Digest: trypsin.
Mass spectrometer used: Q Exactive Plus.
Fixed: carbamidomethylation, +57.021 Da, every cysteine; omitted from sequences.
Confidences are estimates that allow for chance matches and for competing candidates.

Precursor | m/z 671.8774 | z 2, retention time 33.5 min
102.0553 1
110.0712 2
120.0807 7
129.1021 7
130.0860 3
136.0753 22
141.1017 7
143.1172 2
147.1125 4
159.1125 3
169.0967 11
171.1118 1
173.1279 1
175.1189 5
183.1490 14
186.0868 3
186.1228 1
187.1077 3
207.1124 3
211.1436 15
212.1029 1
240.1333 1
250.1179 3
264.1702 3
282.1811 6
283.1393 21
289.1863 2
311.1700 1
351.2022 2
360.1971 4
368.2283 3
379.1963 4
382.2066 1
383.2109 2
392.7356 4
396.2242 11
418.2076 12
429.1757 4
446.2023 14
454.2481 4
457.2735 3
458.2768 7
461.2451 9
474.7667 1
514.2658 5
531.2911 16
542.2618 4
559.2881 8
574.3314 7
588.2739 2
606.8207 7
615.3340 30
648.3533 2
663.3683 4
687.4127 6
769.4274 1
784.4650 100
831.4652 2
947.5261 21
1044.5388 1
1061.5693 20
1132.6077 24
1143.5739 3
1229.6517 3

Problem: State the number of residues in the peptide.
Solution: Number of residues: 12.

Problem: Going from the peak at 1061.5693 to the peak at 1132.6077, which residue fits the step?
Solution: Subtraction gives 71.0384, which matches the residue mass of alanine (A) (71.0371).

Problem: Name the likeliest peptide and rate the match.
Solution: LPANYPLLTGQR
Conf.: very strong, 99%
Close rivals: -

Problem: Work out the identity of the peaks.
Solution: 175.1189: y1+ +R; 360.1971: y3+ +GQ; 461.2451: y4+ +T; 574.3314: y5+ +L; 687.4127: y6+ +L; 784.4650: y7+ +P; 392.7356: y7++; 947.5261: y8+ +Y; 1061.5693: y9+ +N; 531.2911: y9++; 1132.6077: y10+ +A; 1229.6517: y11+ +P; 615.3340: y11++; 211.1436: b2+ +LP; 282.1811: b3+ +A; 396.2242: b4+ +N; 559.2881: b5+ +Y; 769.4274: b7+ +PL; 1044.5388: y9-NH3+; 606.8207: y11-NH3++; 264.1702: b3-H2O+; 379.1963: b4-NH3+; 542.2618: b5-NH3+; 183.1490: a2+; 368.2283: a4+; 663.3683: parent-NH3++; 141.1017: int(PA-CO); 169.0967: int(PA); 186.0868: int(AN); 283.1393: int(PAN); 446.2023: int(PANY); 136.0753: Imm-Y

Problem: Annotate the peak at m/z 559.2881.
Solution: The peak at m/z 559.2881 comes from b5+, that is, the first 5 residues (LPANY), charge 1+.

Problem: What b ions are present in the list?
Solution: b2, b3, b4, b5 and b7.